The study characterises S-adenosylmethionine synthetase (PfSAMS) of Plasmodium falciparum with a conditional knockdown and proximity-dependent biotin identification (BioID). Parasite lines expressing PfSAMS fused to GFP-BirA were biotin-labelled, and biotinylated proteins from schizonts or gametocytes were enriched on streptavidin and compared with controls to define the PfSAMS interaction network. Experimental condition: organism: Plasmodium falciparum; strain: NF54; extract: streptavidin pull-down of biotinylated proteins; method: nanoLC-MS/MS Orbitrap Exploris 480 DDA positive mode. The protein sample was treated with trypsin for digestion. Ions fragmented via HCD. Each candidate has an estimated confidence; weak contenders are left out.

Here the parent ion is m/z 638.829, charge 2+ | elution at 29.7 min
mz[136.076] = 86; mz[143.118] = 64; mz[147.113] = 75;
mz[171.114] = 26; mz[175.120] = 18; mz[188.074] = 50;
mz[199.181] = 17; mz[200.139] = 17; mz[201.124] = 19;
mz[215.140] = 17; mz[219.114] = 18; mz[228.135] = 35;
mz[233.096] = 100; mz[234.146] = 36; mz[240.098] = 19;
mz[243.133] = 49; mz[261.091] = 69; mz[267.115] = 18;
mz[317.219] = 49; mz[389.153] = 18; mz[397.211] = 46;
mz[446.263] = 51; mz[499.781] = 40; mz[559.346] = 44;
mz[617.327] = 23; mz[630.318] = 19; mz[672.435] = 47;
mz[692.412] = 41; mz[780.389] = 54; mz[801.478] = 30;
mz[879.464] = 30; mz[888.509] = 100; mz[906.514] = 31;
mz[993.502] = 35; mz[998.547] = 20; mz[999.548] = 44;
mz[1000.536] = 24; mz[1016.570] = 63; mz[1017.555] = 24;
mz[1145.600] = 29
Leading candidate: MEQSELLEGLK
Est. probability: 99%
PTMs: none; Monoisotopic mass: 1275.6381 Da; Intensity explained: 60%; Bond coverage: 9 of 10; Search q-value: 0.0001; Precursor neutral mass: 1275.643 Da
Annotated peaks: 143.12 (int(GL-CO)), 147.11 (y1), 171.11 (int(GL)), 215.14 (int(EL-CO)), 233.10 (a2), 243.13 (int(EL)), 261.09 (b2), 317.22 (y3), 389.15 (b3), 446.26 (y4), 499.78 (y9-H2O^2), 559.35 (y5), 630.32 (precursor-NH3^2), 672.44 (y6), 801.48 (y7), 888.51 (y8), 998.55 (y9-H2O), 999.55 (y9-NH3), 1016.57 (y9), 1145.60 (y10)